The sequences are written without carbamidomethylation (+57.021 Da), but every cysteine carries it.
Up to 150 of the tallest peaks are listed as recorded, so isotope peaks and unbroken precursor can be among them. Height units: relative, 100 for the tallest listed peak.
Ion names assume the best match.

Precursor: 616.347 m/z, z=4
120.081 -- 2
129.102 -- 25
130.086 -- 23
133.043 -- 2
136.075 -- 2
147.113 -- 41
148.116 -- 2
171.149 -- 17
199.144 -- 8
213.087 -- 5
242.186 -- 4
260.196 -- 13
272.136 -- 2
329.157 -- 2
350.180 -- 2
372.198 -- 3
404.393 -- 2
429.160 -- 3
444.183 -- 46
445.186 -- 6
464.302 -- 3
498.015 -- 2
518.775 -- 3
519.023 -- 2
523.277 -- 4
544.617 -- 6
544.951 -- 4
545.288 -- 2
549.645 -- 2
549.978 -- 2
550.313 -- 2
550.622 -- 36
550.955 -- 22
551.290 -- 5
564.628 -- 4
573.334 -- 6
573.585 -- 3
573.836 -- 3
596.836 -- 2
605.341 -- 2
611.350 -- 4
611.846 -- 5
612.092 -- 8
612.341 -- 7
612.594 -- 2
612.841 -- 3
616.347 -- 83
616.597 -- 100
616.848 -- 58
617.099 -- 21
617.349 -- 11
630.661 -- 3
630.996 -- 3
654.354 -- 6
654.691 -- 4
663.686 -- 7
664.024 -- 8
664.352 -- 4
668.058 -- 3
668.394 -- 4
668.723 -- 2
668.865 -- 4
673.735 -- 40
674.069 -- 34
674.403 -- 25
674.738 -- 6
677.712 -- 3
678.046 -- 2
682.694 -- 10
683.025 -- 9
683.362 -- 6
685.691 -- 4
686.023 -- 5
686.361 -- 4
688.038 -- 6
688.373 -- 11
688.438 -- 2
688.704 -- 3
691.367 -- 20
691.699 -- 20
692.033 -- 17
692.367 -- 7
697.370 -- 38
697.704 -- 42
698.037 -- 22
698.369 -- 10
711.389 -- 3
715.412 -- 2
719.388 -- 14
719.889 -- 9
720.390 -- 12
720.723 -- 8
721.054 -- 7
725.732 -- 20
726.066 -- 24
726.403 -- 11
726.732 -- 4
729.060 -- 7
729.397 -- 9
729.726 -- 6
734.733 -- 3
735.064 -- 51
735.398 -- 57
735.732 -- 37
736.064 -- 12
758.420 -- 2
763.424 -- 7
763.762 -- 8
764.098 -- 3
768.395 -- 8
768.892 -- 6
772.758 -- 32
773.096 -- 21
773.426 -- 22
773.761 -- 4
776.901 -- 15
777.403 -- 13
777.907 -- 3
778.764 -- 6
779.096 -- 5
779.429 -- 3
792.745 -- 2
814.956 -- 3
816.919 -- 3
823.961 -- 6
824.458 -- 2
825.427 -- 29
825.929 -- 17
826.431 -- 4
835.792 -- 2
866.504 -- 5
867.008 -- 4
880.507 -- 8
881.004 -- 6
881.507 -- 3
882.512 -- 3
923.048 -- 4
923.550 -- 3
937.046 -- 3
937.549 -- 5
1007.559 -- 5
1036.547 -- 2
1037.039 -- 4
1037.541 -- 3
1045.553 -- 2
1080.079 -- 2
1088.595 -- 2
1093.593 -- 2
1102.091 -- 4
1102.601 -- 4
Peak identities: 147.113 y(1) +K, 260.196 y(2) +L, 464.302 y(8)^2, 882.512 y(15)^2, 673.735 y(17)^3 +VR, 573.334 y(19)^4 +RD, 329.157 b(3) +GDR, 444.183 b(4) +D, 350.180 b(6)^2 +VR, 768.395 b(13)^2, 564.628 b(14)^3 +R, 630.661 b(16)^3 +PT, 663.686 b(17)^3 +V, 1045.553 b(18)^2 +T, 697.370 b(18)^3, 1102.091 b(19)^2 +L, 735.064 b(19)^3, 772.758 b(20)^3 +L, 129.102 y(1)-18, 130.086 y(1)-17, 242.186 y(2)-18, 1036.547 b(18)-18^2, 1037.039 b(18)-17^2, 611.846 prec-18^4, 612.092 prec-17^4, 616.347 prec^4, 171.149 int VV-28, 199.144 int VV, 272.136 int DR, 133.043 imm C(cam), 148.116 y(1) isotope, 445.186 b(4) isotope, 573.585 y(19)^4 isotope, 573.836 y(19)^4 2nd isotope, 612.341 prec-17^4 isotope, 612.594 prec-17^4 2nd isotope, 612.841 prec-17^4 3rd isotope, 616.597 prec^4 isotope, 616.848 prec^4 2nd isotope, 617.099 prec^4 3rd isotope, 630.996 b(16)^3 isotope, 664.024 b(17)^3 isotope, 664.352 b(17)^3 2nd isotope, 674.069 y(17)^3 isotope, 674.403 y(17)^3 2nd isotope, 674.738 y(17)^3 3rd isotope, 697.704 b(18)^3 isotope, 698.037 b(18)^3 2nd isotope, 698.369 b(18)^3 3rd isotope, 735.398 b(19)^3 isotope, 735.732 b(19)^3 2nd isotope, 736.064 b(19)^3 3rd isotope, 768.892 b(13)^2 isotope, 773.096 b(20)^3 isotope, 773.426 b(20)^3 2nd isotope, 773.761 b(20)^3 3rd isotope, 1037.541 b(18)-17^2 isotope, 1102.601 b(19)^2 isotope
What it could be: {"GDRDVRLVVLCHDRPTVTLLK": 0.99}
Formula: C106H184N34O31S; Theoretical neutral mass: 2461.3587 Da; Explained intensity: 62%; Bond coverage: 11 of 20; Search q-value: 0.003; Organism: Trichoplusia ni; Precursor neutral mass: 2461.359 Da; Order taken from the database: G1-D2, V5-R6, L7-D13, P15-T16

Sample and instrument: Biological source: Trichoplusia ni. Enzyme: trypsin. Which instrument and fragmentation? Orbitrap Exploris 480 and HCD.